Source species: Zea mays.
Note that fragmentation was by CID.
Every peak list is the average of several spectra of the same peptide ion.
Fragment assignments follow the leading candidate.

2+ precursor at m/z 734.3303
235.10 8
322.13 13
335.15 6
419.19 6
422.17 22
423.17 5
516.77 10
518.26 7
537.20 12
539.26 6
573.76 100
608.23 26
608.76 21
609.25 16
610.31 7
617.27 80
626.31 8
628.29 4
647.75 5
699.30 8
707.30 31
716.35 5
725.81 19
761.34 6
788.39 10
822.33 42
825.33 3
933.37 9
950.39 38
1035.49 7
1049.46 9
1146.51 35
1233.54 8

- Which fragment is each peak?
  - y2+ +C[+57.0215]R, 335.15
- y3+ +S, 422.17
- y4+ +D, 537.20
- y5+ +A, 608.23
- y6+ +V, 707.30
- y7+ +D, 822.33
- y8+ +Q, 950.39
- y9+ +V, 1049.46
- y10+ +P, 1146.51
- y10++, 573.76
- y11+ +S, 1233.54
- y11++, 617.27
- b2+ +AY, 235.10
- b3+ +S, 322.13
- b4+ +P, 419.19
- b5+ +V, 518.26
- b7+ +QD, 761.34
- y8-NH3+, 933.37
- y11-NH3++, 608.76
- b6-H2O+, 628.29
- precursor-NH3++, 725.81
- internal PVQDVA, 610.31
- y3+ isotope, 423.17
- y5+ isotope, 609.25

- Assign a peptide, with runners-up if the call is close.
  AYSPVQDVADSC[+57.0215]R (confidence 0.99)